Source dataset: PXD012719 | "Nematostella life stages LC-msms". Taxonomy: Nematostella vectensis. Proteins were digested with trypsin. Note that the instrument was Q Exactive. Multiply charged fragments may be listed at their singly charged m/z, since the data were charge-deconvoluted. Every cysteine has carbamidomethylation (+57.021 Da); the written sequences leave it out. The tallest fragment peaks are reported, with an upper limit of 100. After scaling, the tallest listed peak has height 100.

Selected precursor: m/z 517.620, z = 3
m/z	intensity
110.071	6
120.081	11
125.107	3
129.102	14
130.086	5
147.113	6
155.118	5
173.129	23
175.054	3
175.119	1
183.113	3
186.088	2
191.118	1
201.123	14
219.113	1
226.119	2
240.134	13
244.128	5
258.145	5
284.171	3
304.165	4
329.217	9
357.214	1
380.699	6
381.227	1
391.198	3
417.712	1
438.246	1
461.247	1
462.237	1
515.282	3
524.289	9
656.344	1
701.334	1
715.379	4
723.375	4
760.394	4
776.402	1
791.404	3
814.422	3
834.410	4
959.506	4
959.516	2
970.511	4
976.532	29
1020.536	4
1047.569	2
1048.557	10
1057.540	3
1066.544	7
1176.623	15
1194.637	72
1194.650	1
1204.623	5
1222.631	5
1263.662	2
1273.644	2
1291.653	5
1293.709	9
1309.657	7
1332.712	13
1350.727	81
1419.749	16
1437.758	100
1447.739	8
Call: LSGVFAPRPSTGPHK
Probability: 0.99
Mods: none
Monoisotopic mass: 1549.8365 Da
From protein: 40S ribosomal protein S4 (NEMVEDRAFT_v1g173646, A7SRV8)
Residues: 23-37
Neutral mass: 1549.838 Da
Residues the ladder does not order: P7-R8, P9-T11
Peak annotations: 110.07 [H immonium]; 120.08 [F immonium]; 129.10 [y1-H2O]; 130.09 [y1-NH3]; 147.11 [y1]; 173.13 [a2]; 183.11 [b2-H2O]; 191.12 [y3(2+)]; 201.12 [b2]; 219.11 [int FA]; 226.12 [int SGV-H2O]; 240.13 [b3-H2O]; 244.13 [int SGV]; 258.15 [b3]; 284.17 [y2]; 304.17 [int GVF]; 329.22 [a4]; 357.21 [b4]; 381.23 [y3]; 391.20 [int SGVF]; 438.25 [y4]; 515.28 [y10-H2O(2+)]; 524.29 [y10(2+)]; 723.38 [y7]; 959.51 [y9-NH3]; 976.53 [y9]; 1047.57 [y10]; 1176.62 [y11-H2O]; 1194.64 [y11]; 1293.71 [y12]; 1332.71 [y13-H2O]; 1350.73 [y13]; 1419.75 [y14-H2O]; 1437.76 [y14]